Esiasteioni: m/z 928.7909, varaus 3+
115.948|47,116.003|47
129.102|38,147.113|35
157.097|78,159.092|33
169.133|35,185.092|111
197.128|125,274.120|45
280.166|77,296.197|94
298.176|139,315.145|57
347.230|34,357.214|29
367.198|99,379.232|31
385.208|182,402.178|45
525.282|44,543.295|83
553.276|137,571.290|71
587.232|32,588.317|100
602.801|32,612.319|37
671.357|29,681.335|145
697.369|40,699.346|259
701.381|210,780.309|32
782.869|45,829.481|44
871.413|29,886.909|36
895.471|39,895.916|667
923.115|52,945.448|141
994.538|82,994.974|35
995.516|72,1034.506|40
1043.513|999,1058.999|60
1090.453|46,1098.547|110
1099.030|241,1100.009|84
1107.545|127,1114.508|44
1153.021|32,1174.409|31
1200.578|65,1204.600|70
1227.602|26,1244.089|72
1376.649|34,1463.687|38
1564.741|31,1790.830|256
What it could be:
1) SPLSWQPVVPETSGDSC[Carbamidomethyl]QKPQESLK: 99%
Modified residues: carbamidomethylation on C17
Calculated mass: 2783.3436 Da
Explained intensity: 88%
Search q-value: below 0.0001
Protein's organism: Scophthalmus maximus
Residues whose order the peaks leave open: S1-P2, P10-E11, G14-D15, S16-Q18, P20-E22, S23-L24
Assignments: 147.113 y1 | 347.230 y3 | 701.381 y6 | 829.481 y7 | 1204.600 y10 | 602.801 y10 2+ | 1376.649 y12 | 1463.687 y13 | 1564.741 y14 | 782.869 y14 2+ | 1790.830 y16 | 895.916 y16 2+ | 945.448 y17 2+ | 994.974 y18 2+ | 1043.513 y19 2+ | 1107.545 y20 2+ | 1200.578 y21 2+ | 1244.089 y22 2+ | 185.092 b2 | 298.176 b3 | 385.208 b4 | 571.290 b5 | 699.346 b6 | 895.471 b8 | 994.538 b9 | 129.102 y1-H2O | 886.909 y16-H2O 2+ | 1034.506 y19-H2O 2+ | 1098.547 y20-H2O 2+ | 1099.030 y20-NH3 2+ | 280.166 b3-H2O | 367.198 b4-H2O | 553.276 b5-H2O | 681.335 b6-H2O | 157.097 a2 | 357.214 a4 | 543.295 a5 | 671.357 a6 | 923.115 precursor-NH3 3+ | 169.133 internal PV-CO | 197.128 internal PV | 274.120 internal SW | 296.197 internal PVV | 315.145 internal WQ | 402.178 internal SWQ | 587.232 internal PETSGD | 612.319 internal PLSWQ | 159.092 immonium W

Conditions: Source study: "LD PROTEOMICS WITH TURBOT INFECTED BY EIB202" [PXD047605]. Sampled organism(s): Scophthalmus maximus. The sample: material: liver lipid droplets; time: 48 hours post-injection; treatment: PBS injection (control). Proteolysis was carried out with trypsin. Peptides were fragmented with HCD and the spectra were recorded on Q Exactive HF.